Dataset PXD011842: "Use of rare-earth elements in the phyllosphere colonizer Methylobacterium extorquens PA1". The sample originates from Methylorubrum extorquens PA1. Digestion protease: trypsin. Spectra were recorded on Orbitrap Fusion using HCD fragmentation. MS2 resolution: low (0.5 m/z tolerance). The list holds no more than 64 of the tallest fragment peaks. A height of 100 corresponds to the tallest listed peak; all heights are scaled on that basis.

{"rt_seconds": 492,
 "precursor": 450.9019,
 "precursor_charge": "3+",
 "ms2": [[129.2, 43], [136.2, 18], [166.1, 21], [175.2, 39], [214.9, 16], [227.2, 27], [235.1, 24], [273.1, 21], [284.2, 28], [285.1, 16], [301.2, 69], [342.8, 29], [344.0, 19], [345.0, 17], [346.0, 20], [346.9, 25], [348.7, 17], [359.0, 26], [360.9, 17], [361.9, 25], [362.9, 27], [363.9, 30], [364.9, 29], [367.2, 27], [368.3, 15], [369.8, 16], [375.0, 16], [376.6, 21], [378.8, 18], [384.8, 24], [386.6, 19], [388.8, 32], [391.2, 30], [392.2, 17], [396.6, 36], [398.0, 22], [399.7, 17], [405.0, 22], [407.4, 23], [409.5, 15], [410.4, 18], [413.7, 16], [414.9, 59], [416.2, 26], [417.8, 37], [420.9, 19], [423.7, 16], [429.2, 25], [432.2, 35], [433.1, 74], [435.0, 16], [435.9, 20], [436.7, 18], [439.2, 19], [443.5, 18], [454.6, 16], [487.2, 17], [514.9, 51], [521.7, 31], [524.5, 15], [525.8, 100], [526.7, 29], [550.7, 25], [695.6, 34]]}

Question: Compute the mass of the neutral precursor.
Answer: 1349.684 Da [(m/z − 1.00728) × 3].

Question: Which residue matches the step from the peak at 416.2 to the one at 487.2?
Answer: Difference 71.0, in line with alanine (A) (residue mass 71.0).

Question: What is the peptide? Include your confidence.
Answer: YHPEEAHALKR
Estimated confidence: very high, 98%

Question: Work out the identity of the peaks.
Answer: 175.2 is y1 | 416.2 is y3 | 487.2 is y4 | 695.6 is y6 | 525.8 is y9++ | 396.6 is y10+++ | 301.2 is b2 | 433.1 is b7++

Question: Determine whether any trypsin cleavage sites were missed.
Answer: Cleavage did not occur after K10; the total is 1.

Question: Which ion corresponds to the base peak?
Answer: At m/z 525.8 the ion is y9++, which denotes the last 9 residues (PEEAHALKR), charge 2+.

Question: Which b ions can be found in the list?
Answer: b2 and b7.

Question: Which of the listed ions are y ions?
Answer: y1, y3, y4, y6, y9 and y10.